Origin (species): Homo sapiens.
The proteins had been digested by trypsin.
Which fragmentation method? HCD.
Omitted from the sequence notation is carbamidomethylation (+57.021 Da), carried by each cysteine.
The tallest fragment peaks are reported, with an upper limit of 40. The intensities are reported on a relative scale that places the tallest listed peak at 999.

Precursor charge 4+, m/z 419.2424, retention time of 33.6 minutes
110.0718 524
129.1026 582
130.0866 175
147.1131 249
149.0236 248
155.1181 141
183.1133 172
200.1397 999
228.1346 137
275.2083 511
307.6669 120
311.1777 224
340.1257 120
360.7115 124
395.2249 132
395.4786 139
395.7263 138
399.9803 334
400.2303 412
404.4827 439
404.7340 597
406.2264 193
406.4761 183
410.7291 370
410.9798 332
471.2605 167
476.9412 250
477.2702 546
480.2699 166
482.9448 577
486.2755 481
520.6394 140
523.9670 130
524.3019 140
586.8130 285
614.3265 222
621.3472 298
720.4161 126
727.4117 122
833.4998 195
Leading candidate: NIVRLHDVLHSDKK
ID confidence: almost certain
Modified residues: none
Calculated monoisotopic mass: 1672.9373 Da
Precursor error: +1.9 ppm
Bonds covered: 8 of 13
Source protein: Cyclin-dependent kinase 5 (CDK5, Q00535)
Location: 62-75
Taxon: Homo sapiens
Precursor neutral mass: 1672.940 Da
Residues the ladder does not order: V3-H6, D7-V8, S11-D12
Explained peaks:
Imm-H 110.07
y1-H2O 129.10
y1-NH3 130.09
y1 147.11
a2 200.14
b2 228.13
y2 275.21
y5++ 307.67
int(HSD) 340.13
y7-H2O++ 404.73
y8++ 471.26
y4 477.27
y12+++ 482.94
y13+++ 520.64
y5 614.33
y6 727.41